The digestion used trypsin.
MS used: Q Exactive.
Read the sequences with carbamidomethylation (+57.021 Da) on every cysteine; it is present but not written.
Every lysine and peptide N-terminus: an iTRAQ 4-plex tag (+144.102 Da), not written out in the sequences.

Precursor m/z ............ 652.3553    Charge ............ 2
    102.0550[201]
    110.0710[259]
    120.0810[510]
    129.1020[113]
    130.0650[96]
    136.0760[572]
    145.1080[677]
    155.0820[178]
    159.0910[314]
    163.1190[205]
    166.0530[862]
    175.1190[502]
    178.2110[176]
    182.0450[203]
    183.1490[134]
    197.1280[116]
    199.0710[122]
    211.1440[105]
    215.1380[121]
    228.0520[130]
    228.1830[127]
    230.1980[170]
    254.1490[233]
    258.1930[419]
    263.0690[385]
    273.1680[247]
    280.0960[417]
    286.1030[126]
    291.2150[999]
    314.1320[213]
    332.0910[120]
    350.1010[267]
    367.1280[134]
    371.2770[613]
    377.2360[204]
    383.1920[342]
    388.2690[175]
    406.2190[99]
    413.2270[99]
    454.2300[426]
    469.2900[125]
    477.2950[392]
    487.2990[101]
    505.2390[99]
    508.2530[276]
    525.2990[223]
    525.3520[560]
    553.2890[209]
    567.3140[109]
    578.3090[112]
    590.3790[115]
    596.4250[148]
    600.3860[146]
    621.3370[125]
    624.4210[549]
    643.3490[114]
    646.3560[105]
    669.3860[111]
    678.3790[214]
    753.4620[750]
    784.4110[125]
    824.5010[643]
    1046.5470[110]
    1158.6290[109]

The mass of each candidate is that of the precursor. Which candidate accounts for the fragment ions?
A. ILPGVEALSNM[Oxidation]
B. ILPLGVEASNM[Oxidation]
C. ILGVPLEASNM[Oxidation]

A. Matched b and y ions stand at 9 for A, 5 for B and 6 for C.

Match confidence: 0.99
Peak assignments:
102.0550 imm. E
145.1080 whole tag
166.0530 y1
230.1980 a1
254.1490 int(PGV)
258.1930 b1
263.0690 y2-17
280.0960 y2
350.1010 y3-17
367.1280 y3
371.2770 b2
383.1920 int(PGVE)
454.2300 int(PGVEA)
525.3520 b4
567.3140 int(PGVEAL)
596.4250 a5
624.4210 b5
643.3490 parent-18(2+)
753.4620 b6
824.5010 b7